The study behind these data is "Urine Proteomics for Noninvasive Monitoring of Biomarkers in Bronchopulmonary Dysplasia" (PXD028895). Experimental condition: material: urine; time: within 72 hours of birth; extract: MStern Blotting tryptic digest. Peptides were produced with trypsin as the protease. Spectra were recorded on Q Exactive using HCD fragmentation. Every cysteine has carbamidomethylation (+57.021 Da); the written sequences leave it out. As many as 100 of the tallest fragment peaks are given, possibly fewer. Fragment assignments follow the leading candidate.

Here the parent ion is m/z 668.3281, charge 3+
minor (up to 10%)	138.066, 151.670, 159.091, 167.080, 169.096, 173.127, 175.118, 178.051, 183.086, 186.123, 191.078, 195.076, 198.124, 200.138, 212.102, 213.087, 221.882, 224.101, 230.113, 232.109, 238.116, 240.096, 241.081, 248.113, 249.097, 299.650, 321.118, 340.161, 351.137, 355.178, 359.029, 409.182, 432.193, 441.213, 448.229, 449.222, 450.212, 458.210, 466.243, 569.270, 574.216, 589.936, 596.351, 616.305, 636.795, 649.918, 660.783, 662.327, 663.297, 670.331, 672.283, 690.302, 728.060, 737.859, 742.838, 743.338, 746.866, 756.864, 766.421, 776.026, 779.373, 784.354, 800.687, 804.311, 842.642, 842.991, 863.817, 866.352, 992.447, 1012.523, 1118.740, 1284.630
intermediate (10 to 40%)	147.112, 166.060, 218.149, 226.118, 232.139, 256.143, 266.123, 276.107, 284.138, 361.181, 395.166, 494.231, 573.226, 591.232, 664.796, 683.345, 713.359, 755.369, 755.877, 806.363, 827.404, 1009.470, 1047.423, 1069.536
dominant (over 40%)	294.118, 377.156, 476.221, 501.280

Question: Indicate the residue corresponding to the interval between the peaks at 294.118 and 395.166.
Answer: The residue matching the gap of 101.048 is threonine (T), residue mass 101.048.

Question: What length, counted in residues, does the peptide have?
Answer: Residues: 18.

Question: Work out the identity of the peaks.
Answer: 147.112 = y1 +K | 218.149 = y2 +A | 501.280 = y4 +PW | 616.305 = y5 +D | 713.359 = y6 +P | 827.404 = y7 +N | 1012.523 = y9 +GK | 1069.536 = y10 +G | 1284.630 = y12 +NT | 755.369 = y14++ +PQ | 166.060 = b1 +[Formyl]-H | 294.118 = b2 +Q | 395.166 = b3 +T | 494.231 = b4 +V | 200.138 = y2-H2O | 299.650 = y5-H2O++ | 746.866 = y14-NH3++ | 276.107 = b2-H2O | 377.156 = b3-H2O | 476.221 = b4-H2O | 742.838 = b14-H2O++ | 743.338 = b14-NH3++ | 138.066 = a1 | 266.123 = a2 | 662.327 = p-H2O+++ | 186.123 = internal GK | 198.124 = internal PQ-CO | 212.102 = internal NP | 213.087 = internal PD | 226.118 = internal PQ | 230.113 = internal QT | 256.143 = internal PW-CO | 284.138 = internal PW | 340.161 = internal PQN | 355.178 = internal PWA | 159.091 = immonium W | 755.877 = y14++ isotope

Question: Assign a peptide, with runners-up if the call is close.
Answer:
  [Formyl]-HQTVPQNTGGKNPDPWAK - highly likely

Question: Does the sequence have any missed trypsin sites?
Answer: Missed sites: 1, after K11.

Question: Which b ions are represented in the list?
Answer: b1, b2, b3 and b4.